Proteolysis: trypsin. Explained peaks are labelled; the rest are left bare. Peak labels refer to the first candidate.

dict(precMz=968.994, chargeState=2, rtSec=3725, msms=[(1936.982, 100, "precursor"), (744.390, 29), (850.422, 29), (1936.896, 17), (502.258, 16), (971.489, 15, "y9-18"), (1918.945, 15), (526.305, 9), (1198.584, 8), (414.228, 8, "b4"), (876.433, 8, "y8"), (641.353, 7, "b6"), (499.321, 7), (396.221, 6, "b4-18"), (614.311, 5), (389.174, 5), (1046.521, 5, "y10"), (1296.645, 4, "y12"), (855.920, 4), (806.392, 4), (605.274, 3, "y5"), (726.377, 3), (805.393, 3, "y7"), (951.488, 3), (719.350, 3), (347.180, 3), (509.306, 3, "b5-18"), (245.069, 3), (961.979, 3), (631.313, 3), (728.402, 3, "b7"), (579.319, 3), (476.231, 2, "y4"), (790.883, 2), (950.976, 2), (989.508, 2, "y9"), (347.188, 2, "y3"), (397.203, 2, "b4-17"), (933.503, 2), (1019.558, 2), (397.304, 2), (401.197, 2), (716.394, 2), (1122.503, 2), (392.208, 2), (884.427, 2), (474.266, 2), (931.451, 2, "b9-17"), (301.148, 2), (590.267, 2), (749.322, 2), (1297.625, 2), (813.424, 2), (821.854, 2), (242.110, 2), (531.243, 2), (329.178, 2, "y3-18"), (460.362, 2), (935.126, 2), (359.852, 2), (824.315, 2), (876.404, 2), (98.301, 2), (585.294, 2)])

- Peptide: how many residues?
  Residues: 18.

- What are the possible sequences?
  1. INSVLNSYGIASIEEAEK, very high, 99%

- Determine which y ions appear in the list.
  y3, y4, y5, y7, y8, y9, y10 and y12.

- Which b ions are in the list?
  b4, b6 and b7.

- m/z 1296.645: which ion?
  m/z 1296.645 is labelled y12, which refers to the last 12 residues (SYGIASIEEAEK), charge 1+.

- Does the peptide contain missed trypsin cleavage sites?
  No, none.